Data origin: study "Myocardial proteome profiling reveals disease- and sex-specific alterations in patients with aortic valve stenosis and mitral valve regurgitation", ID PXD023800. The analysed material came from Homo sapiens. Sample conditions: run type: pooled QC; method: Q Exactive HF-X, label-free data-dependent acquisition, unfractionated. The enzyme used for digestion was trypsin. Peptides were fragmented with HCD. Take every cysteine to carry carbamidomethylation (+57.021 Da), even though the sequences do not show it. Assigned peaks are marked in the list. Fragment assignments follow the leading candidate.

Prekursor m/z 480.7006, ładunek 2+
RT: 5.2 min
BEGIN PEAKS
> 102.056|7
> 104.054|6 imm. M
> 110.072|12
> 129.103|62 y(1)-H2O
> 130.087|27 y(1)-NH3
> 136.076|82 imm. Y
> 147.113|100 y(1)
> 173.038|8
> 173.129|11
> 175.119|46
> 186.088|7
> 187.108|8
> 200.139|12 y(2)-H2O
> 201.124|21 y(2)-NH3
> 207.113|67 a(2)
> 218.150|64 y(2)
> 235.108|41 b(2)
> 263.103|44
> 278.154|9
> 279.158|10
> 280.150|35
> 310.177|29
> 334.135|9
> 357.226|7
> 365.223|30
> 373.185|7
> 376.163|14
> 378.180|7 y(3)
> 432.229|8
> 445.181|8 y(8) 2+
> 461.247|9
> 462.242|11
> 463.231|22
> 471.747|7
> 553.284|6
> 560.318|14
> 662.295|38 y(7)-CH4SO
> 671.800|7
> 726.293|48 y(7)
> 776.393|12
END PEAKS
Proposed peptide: AYGGSM(ox)CAK (prob. 99%)
Elemental formula: C38H61N11O14S2 | Calculated mass: 959.3841 Da | Mass error: +2.7 ppm | Matched intensity: 60% | Bond coverage: 5 of 8 | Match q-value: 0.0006 | Taxon: Homo sapiens | Precursor neutral mass: 959.387 Da | Order not shown by the fragments: G3-M6